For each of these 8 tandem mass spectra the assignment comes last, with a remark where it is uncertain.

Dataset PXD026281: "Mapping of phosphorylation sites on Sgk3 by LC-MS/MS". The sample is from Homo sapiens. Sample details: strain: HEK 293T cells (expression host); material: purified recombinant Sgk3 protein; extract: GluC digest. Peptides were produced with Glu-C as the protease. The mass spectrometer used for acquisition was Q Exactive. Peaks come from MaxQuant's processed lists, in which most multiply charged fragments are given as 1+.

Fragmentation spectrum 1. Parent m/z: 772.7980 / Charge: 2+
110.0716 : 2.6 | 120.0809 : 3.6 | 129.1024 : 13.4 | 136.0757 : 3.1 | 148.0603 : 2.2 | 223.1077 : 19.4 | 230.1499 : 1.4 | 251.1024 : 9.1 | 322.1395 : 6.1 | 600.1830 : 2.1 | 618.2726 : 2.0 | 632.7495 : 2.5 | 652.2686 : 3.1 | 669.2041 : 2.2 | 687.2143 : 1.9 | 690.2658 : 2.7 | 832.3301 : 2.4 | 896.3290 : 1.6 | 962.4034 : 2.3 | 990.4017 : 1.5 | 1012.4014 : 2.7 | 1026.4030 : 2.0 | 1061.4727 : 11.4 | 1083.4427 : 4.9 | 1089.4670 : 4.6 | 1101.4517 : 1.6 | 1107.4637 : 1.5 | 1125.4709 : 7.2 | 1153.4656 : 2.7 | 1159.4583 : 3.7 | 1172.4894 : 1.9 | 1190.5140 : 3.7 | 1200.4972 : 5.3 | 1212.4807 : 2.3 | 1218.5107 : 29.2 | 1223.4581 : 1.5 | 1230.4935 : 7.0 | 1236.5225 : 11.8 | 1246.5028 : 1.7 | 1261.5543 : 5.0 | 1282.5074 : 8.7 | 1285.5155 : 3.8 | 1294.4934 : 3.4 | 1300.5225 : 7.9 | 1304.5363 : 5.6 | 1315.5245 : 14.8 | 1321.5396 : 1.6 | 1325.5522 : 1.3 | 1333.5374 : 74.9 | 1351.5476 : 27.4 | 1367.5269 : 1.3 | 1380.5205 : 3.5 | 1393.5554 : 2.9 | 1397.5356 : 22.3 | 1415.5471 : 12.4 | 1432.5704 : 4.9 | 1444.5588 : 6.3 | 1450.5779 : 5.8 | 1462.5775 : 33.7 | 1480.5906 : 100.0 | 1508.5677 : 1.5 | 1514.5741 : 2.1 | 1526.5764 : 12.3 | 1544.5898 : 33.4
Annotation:
y1 +E 148.0603
y5 600.1830
y6 +S 687.2143
y10 1223.4581
y11 +A 1294.4934
b2 +SY 251.1024
b3 +A 322.1395
b11 1282.5074
b12 +D 1397.5356
y6-H2O 669.2041
y10-CH4SO 1159.4583
y11-CH4SO 1230.4935
y12-CH4SO 1393.5554
b11-CH4SO 1218.5107
b11-H2O 2+ 632.7495
b12-CH4SO 1333.5374
b12-NH3 1380.5205
b12-H2O 2+ 690.2658
a2 223.1077
prec 1544.5898
imm(F) 120.0809
imm(Y) 136.0757
Putative IDs: {"SYAFNM[Oxidation]KSAVEDE + a calcium ion in place of two protons (+37.947 Da) (site open)": "medium"}
Observed mass: 1543.581 Da

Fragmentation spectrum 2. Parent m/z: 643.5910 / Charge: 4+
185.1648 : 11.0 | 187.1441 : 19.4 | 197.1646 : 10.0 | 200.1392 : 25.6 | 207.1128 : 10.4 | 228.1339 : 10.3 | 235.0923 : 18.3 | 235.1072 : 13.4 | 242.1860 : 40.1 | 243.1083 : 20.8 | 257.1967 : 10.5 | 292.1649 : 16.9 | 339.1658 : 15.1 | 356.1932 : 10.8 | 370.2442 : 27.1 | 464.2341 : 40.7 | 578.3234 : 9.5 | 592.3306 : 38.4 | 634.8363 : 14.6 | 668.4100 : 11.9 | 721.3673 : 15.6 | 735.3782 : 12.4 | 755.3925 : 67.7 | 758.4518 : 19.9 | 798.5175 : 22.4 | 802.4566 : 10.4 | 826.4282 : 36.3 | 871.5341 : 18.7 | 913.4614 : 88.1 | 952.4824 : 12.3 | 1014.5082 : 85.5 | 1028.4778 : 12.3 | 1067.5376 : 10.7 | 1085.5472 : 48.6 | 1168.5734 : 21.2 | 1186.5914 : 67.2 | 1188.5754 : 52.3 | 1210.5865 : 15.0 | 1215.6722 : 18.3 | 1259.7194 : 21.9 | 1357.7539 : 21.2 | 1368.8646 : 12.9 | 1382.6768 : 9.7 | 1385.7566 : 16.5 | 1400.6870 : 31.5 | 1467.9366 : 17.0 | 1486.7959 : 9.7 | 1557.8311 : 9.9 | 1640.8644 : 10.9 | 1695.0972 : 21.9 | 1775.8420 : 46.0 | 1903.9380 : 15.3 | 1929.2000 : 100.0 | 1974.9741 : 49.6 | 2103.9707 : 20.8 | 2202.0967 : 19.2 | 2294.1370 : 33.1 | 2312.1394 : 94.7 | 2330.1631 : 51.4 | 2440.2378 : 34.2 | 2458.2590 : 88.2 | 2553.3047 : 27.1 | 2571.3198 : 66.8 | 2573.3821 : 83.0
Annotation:
y2 +SE 235.0923
y4 +KT 464.2341
y5 +K 592.3306
y6 +Y 755.3925
y7 +A 826.4282
y8 +S 913.4614
y9 +T 1014.5082
y10 +A 1085.5472
y11 +T 1186.5914
y13 +DV 1400.6870
y16 +GW[Trp->Kynurenin]Q 1775.8420
y17 +K 1903.9380
y18 +A 1974.9741
y20 +NI 2202.0967
y21 +Q 2330.1631
y22 +K 2458.2590
b2 +LK 242.1860
b3 +Q 370.2442
b6 +NIA 668.4100
b12 1385.7566
b13 +T 1486.7959
b14 +A 1557.8311
y10-H2O 1067.5376
y11-H2O 1168.5734
y13-H2O 1382.6768
y21-H2O 2312.1394
y22-H2O 2440.2378
b11-H2O 2+ 634.8363
b15-H2O 1640.8644
a12 1357.7539
internal-AK 200.1392
internal-AY-CO 207.1128
internal-NI 228.1339
internal-AY 235.1072
internal-QN 243.1083
internal-KK 257.1967
internal-YK 292.1649
internal-QNI 356.1932
Putative IDs: {"LKQNIAKGW[Trp->Kynurenin]QDVTATSAYKKTSE": "fairly high"}
Mods: oxidation to kynurenine on W9
Precursor error: +0.3 ppm
Intensity explained: 65%
Observed mass: 2570.335 Da

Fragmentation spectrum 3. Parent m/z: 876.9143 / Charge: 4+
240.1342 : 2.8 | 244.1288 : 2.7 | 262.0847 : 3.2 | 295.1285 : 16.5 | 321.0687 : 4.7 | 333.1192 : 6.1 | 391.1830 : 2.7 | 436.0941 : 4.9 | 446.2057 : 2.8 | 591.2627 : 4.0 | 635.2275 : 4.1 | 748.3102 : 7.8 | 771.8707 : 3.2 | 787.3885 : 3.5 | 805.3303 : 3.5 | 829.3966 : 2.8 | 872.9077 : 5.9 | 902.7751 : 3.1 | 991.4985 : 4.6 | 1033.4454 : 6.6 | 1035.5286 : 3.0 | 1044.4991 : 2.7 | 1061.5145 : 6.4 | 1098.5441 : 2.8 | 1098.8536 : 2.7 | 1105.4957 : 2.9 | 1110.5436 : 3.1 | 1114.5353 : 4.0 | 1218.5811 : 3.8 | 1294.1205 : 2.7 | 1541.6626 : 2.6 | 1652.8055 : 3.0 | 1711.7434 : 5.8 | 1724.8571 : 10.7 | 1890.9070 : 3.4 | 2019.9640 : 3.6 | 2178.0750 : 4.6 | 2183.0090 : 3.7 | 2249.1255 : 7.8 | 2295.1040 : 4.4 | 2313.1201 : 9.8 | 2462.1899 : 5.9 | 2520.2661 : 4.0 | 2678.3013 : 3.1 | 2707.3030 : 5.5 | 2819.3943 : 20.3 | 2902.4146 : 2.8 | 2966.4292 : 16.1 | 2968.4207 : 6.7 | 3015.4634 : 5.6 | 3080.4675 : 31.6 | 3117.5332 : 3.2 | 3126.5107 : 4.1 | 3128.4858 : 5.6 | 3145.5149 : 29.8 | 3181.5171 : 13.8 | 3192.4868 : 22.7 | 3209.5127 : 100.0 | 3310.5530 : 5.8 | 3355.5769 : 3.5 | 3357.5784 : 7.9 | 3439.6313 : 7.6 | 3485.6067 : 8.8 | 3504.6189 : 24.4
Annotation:
y2 +FE 295.1285
y17 2+ 1035.5286
y19 +NE 2313.1201
b2 +C[Carbamidomethyl]C[Carbamidomethyl] 321.0687
b3 +D 436.0941
b5 +KA 635.2275
b6 +L 748.3102
b7 +G 805.3303
b9 +LD 1033.4454
b24 3+ 902.7751
b25 +L 2819.3943
b26 +M[Oxidation] 2966.4292
b27 +N 3080.4675
b28 +E 3209.5127
y19-CH4SO 2249.1255
y19-H2O 2295.1040
b26-CH4SO 2902.4146
b28-CH4SO 3145.5149
b28-NH3 3192.4868
a28 3181.5171
internal-DK 244.1288
internal-M[Oxidation]N 262.0847
Putative IDs: {"C[Carbamidomethyl]C[Carbamidomethyl]DKALGLDSANEKGLYRRGEAQLLM[Oxidation]NEFE via the M+1 peak": "fairly high"}
Mods: carbamidomethylation on C1, carbamidomethylation on C2 and oxidation on M26
Intensity explained: 60%
Observed mass: 3503.628 Da (M+1 peak)

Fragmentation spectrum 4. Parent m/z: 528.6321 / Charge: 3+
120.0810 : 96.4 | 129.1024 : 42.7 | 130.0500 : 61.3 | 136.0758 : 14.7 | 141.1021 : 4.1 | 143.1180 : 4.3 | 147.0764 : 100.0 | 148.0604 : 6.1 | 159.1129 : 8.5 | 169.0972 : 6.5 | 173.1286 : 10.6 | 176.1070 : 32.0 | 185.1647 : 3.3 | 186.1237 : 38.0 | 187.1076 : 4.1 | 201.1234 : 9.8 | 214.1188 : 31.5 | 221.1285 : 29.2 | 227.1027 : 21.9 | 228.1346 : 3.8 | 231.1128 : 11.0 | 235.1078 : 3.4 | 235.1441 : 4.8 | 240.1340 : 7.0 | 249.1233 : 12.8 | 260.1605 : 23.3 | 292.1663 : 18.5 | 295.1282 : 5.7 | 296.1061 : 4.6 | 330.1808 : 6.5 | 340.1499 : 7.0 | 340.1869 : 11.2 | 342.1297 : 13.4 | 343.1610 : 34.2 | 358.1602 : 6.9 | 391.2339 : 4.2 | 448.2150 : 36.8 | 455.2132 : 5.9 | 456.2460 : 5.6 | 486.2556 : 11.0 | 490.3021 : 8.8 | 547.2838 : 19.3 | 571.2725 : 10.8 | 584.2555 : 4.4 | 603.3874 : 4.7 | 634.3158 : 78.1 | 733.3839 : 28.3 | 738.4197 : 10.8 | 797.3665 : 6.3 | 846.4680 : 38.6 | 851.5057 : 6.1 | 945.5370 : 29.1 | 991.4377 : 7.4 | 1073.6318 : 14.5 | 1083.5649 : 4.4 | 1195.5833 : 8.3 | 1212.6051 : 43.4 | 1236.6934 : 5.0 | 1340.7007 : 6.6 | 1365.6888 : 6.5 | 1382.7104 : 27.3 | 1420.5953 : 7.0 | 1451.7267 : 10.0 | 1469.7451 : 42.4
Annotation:
y1 +E 148.0604
y4 +GRS 448.2150
y5 +V 547.2838
y6 +S 634.3158
y7 +V 733.3839
y8 +L 846.4680
y9 +V 945.5370
y10 +K 1073.6318
y11 +Y 1236.6934
b2 +FT 249.1233
b6 738.4197
b7 +L 851.5057
y1-H2O 130.0500
b2-H2O 231.1128
b3-H2O 330.1808
a2 221.1285
internal-VS-CO 159.1129
internal-VS-H2O 169.0972
internal-TV-CO 173.1286
internal-VS 187.1076
internal-TV 201.1234
internal-YK 292.1663
internal-VYK 391.2339
internal-VYKV 490.3021
imm(F) 120.0810
imm(Y) 136.0758
Putative IDs: {"FTVYKVLVSVGRSE": "high"}
Mods: none
Precursor error: +1.6 ppm
Intensity explained: 48%
Observed mass: 1582.874 Da

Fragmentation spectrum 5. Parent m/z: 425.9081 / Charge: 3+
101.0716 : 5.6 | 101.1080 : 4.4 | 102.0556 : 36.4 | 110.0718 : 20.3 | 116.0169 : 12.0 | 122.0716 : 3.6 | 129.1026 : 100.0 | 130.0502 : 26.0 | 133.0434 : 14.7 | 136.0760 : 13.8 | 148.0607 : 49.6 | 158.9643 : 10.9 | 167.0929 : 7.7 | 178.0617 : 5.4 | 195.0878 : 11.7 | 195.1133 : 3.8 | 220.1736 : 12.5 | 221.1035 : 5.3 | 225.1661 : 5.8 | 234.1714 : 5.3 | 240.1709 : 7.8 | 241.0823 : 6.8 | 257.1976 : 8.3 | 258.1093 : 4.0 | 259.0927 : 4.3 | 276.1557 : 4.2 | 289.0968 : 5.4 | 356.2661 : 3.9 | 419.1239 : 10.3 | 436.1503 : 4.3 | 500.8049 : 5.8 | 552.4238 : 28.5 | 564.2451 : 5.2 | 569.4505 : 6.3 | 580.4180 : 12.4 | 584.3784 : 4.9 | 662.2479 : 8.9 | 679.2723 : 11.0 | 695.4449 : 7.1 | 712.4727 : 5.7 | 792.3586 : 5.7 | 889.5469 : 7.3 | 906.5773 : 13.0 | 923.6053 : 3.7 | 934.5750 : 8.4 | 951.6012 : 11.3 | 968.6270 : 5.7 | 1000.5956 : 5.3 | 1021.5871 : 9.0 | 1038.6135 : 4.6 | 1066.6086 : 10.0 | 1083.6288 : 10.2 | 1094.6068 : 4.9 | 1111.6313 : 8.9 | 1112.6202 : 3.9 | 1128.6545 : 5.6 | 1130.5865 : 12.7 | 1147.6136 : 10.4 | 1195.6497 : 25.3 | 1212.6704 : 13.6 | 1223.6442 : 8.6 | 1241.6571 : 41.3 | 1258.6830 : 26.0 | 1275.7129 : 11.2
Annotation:
y1 +E 148.0607
y3 +C[Carbamidomethyl]Q 436.1503
y4 +K 564.2451
y5 +D 679.2723
y6 +L 792.3586
y9 +KKV 1147.6136
b2 +KK 257.1976
b2 2+ 129.1026
b6 712.4727
b8 +KC[Carbamidomethyl] 1000.5956
b8 2+ 500.8049
b9 +Q 1128.6545
y1-H2O 130.0502
y2-H2O 258.1093
y2-NH3 259.0927
y3-NH3 419.1239
y5-NH3 662.2479
y9-NH3 1130.5865
b2-NH3 240.1709
b4-NH3 2+ 234.1714
b5-NH3 580.4180
b6-NH3 695.4449
b9-NH3 1111.6313
a1 101.1080
prec 1275.7129
internal-C[Carbamidomethyl]Q 289.0968
internal-KKV 356.2661
imm(Q) 101.0716
imm(E) 102.0556
imm(C(cam)) 133.0434
Putative IDs: {"KKKVLDKC[Carbamidomethyl]QE": "high"}
Mods: carbamidomethylation on C8
Precursor error: +0.6 ppm
Intensity explained: 52%
Observed mass: 1274.702 Da

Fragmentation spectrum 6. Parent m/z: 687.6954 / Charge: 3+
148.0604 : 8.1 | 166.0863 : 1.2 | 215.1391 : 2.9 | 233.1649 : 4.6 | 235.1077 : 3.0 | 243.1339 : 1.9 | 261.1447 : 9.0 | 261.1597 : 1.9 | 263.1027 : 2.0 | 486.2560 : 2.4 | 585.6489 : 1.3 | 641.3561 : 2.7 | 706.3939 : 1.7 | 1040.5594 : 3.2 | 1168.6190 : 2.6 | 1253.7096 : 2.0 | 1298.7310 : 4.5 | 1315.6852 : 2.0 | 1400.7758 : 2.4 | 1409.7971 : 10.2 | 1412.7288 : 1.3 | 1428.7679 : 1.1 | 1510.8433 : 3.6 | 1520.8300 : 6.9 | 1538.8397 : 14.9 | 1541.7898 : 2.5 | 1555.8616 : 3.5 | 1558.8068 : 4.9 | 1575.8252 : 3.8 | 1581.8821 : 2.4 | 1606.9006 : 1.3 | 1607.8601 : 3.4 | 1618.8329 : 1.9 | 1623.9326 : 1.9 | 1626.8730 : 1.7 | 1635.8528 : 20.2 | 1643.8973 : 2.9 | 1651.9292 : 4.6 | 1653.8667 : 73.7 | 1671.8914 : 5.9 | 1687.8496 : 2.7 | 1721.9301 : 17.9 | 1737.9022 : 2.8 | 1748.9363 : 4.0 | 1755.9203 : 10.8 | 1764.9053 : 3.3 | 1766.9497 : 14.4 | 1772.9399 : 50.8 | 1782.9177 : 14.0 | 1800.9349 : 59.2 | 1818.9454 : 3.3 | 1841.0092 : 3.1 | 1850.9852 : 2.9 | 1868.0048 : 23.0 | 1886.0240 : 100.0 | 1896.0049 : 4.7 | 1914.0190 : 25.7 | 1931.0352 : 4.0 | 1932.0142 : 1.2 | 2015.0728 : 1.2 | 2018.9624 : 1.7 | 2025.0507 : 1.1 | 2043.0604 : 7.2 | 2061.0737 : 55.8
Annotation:
y1 +E 148.0604
y2 +L 261.1447
y13 1575.8252
y15 +KD 1818.9454
b2 +LE 243.1339
b4 +KD 486.2560
b8 1040.5594
b11 2+ +LGA 641.3561
b12 +K 1409.7971
b13 +E 1538.8397
b14 +D 1653.8667
b15 +F 1800.9349
b16 +L 1914.0190
y13-NH3 1558.8068
b13-H2O 1520.8300
b14-H2O 1635.8528
b15-H2O 1782.9177
b16-H2O 1896.0049
a2 215.1391
a13 1510.8433
a15 1772.9399
a16 1886.0240
prec 2061.0737
internal-FL-CO 233.1649
internal-DF-CO 235.1077
internal-FL 261.1597
internal-DF 263.1027
Putative IDs: {"LEKDRQNRLGAKEDFLE": "high"}
Mods: none
Precursor error: -0.3 ppm
Intensity explained: 76%
Observed mass: 2060.064 Da

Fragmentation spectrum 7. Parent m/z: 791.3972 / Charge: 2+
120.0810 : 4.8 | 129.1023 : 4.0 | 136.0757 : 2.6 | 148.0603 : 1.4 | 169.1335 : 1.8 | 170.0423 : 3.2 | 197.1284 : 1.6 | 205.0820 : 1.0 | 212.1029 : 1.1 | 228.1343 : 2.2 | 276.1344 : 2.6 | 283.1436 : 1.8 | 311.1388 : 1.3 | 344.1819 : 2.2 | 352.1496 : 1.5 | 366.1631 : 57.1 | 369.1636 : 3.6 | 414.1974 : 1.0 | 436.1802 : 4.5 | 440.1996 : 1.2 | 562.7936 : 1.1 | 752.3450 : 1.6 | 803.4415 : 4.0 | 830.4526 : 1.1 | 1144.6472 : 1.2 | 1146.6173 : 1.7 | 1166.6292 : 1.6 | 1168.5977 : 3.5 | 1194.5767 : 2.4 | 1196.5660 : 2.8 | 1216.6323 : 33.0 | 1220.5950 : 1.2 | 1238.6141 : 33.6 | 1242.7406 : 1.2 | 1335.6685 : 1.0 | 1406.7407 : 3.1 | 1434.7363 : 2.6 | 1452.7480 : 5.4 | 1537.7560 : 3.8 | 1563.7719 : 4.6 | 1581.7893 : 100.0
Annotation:
y1 +E 148.0603
y3 +PV 344.1819
y7 752.3450
y10 +LFR 1168.5977
b2 +LN 228.1343
b4 +AD 414.1974
b7 +LFR 830.4526
b11 1238.6141
b12 +P 1335.6685
b13 +V 1434.7363
b11-H2O 1220.5950
a13 1406.7407
prec 1581.7893
imm(F) 120.0810
Putative IDs: {"LNADLFRGTLDPVE plus a sodium ion in place of a proton (+21.982 Da), site not determined": "low"}
Observed mass: 1580.780 Da

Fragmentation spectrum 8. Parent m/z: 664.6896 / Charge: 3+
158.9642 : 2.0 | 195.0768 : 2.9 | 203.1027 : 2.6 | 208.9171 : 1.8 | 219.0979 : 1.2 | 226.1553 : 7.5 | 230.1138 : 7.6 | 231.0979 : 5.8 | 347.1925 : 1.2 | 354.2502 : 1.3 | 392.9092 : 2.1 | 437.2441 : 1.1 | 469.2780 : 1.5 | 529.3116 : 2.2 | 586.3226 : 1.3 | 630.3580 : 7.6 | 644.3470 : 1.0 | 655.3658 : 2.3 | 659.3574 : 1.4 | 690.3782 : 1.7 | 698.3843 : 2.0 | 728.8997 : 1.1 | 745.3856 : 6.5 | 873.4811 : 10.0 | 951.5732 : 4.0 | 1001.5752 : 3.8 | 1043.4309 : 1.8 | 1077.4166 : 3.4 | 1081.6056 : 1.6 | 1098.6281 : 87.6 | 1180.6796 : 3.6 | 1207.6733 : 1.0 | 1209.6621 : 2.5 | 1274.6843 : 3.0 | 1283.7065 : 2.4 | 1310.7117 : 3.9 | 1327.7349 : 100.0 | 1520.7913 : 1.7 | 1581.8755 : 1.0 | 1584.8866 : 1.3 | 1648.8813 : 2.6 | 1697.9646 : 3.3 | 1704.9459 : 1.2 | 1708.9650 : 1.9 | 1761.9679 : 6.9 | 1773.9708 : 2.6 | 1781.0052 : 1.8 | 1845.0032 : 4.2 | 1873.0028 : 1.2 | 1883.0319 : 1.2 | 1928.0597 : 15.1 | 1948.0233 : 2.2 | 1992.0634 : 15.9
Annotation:
y2 +AE 219.0979
y3 +K 347.1925
y6 +SQK 690.3782
y12 1520.7913
y13 +K 1648.8813
y14 +I 1761.9679
b2 +TE 231.0979
b5 +IKN 586.3226
b14 1773.9708
b15 +A 1845.0032
y13-CH4SO 1584.8866
y14-CH4SO 1697.9646
y15-H2O 1873.0028
b13-CH4SO 1581.8755
b15-CH4SO 1781.0052
a2 203.1027
prec 1992.0634
Putative IDs: {"TEIKNKM[Oxidation]QQK[Carbamidomethyl]SQKKAE": "very low", "TEIKNK[Carbamidomethyl]M[Oxidation]QQKSQKKAE": "very low"}
The site of the modification is ambiguous.
Observed mass: 1991.047 Da